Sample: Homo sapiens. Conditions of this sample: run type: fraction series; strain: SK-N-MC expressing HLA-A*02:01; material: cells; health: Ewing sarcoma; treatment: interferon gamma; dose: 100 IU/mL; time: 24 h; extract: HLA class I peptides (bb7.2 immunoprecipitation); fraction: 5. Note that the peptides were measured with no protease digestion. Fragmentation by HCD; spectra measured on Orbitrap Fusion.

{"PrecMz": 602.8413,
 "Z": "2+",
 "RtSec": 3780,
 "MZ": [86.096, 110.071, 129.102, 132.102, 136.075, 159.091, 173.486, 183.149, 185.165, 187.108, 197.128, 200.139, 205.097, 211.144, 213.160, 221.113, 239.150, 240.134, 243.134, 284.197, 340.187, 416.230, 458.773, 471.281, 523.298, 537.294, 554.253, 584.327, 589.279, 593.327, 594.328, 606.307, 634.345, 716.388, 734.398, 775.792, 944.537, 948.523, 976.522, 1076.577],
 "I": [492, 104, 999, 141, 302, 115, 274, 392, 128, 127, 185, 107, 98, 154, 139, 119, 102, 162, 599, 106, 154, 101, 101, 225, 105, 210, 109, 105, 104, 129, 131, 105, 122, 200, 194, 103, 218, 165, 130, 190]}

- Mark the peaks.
  imm(L/I) 86.096
y1 132.102
imm(Y) 136.075
imm(W) 159.091
int(PI-CO) 183.149
int(PI) 211.144
b2-H2O 239.150
b2-NH3 240.134
y2-H2O 243.134
int(PIE) 340.187
b6++ 416.230
y4 471.281
b8++ 537.294
p-NH3++ 594.328
int(QWKY) 606.307
y5 634.345
b5-H2O 716.388
b5 734.398
b7 944.537
y7 948.523
y8 1076.577

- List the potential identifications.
  KQWKYPIEL
How sure: 99%